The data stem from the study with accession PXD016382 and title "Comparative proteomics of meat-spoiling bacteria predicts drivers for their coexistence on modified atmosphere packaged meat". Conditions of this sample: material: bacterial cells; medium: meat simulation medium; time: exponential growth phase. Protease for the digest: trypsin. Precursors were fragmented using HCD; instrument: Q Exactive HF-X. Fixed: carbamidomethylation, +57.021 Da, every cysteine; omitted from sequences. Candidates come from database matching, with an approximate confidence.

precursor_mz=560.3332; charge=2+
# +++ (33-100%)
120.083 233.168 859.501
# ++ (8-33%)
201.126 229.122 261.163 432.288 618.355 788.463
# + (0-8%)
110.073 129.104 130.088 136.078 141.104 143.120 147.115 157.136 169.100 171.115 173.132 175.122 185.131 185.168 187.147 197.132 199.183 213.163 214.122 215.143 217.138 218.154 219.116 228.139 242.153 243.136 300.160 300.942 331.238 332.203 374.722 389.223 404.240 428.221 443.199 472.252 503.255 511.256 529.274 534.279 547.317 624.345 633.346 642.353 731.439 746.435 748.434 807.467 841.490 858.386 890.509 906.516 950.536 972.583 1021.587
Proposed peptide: FIAGIADTLAK
Estimated probability: 99%
Modifications: none; Bond coverage: 10 of 10; Observed mass: 1118.652 Da; Peptide ends: one end was not made by the enzyme; Order taken from the database: none
Annotated peaks:
m/z 147.115: y1
m/z 218.154: y2
m/z 331.238: y3
m/z 432.288: y4
m/z 547.317: y5
m/z 618.355: y6
m/z 731.439: y7
m/z 788.463: y8
m/z 859.501: y9
m/z 972.583: y10
m/z 261.163: b2
m/z 332.203: b3
m/z 389.223: b4
m/z 129.104: y1-H2O
m/z 130.088: y1-NH3
m/z 201.126: y2-NH3
m/z 841.490: y9-H2O
m/z 233.168: a2
m/z 143.120: internal-GI-CO
m/z 157.136: internal-IA-CO
m/z 171.115: internal-GI
m/z 185.131: internal-IA
m/z 187.147: internal-TL-CO
m/z 197.132: internal-TL-H2O
m/z 215.143: internal-TL
m/z 242.153: internal-IAG
m/z 300.160: internal-IAD
m/z 120.083: immonium F